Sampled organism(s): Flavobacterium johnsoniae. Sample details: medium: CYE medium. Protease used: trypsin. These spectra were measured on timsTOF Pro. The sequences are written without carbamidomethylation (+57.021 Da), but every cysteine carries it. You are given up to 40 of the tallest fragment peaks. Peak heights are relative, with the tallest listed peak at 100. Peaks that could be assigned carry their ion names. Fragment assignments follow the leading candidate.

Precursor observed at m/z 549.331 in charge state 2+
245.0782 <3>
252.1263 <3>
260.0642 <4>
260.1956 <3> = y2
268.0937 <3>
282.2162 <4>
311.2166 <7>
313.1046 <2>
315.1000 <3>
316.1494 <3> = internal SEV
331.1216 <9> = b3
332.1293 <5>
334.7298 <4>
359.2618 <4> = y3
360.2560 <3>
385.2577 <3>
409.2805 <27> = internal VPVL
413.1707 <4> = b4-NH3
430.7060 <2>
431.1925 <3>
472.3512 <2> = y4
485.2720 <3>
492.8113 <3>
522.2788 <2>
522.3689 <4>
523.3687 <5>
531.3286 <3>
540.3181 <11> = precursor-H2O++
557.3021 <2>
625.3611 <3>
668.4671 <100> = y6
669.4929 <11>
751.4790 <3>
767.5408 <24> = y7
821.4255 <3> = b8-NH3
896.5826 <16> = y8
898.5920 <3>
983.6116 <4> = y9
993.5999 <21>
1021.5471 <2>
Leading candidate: NSEVPVLVIK
Estimated confidence: high
Not ruled out: none
Modified residues: none
Bond coverage: 7 of 9
Source protein: Nucleotide-binding universal stress protein, UspA family (SAMN05444388_101288, A0A1M5G7K8)
Species: Flavobacterium johnsoniae